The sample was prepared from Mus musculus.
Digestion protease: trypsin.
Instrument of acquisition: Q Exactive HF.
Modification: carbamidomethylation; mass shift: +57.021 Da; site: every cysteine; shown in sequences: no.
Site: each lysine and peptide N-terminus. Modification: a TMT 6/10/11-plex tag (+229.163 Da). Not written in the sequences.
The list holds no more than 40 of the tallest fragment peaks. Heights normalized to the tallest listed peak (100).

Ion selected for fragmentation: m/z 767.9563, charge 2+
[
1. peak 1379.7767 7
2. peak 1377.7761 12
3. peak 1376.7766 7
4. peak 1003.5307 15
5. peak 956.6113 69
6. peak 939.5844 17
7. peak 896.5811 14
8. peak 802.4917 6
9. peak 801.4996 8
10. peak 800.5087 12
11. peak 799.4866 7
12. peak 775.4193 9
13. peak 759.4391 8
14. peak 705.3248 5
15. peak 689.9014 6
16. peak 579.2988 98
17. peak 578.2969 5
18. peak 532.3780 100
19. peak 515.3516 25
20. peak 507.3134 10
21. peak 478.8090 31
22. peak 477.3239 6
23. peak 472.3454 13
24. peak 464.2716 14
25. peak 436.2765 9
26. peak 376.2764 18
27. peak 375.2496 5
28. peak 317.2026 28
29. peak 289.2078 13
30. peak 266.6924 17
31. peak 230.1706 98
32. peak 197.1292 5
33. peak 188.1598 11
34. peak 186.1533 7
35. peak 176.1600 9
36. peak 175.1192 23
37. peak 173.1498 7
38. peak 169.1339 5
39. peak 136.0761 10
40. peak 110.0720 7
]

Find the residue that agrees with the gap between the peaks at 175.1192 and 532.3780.
The spacing of 357.2588 matches lysine (K) with a TMT 6/10/11-plex tag, whose residue mass is 357.2579.

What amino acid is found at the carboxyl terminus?
Arginine, i.e. R.

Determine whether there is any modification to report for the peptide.
No modification to report.

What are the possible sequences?
SFDPVLDKR - secure

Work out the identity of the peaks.
- y2, 532.3780
- whole tag, 230.1706
- b3, 579.2988
- y6, 956.6113
- y6(2+), 478.8090
- b1, 317.2026
- y2-NH3, 515.3516
- y1, 175.1192
- y6-NH3, 939.5844
- b7, 1003.5307
- b2, 464.2716
- a1, 289.2078
- b5, 775.4193
- a2, 436.2765
- precursor-NH3(2+), 759.4391
- internal PV-CO, 169.1339
- internal PV, 197.1292

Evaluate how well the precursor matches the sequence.
The deviation from the calculated m/z of 767.9533 is +3.9 ppm.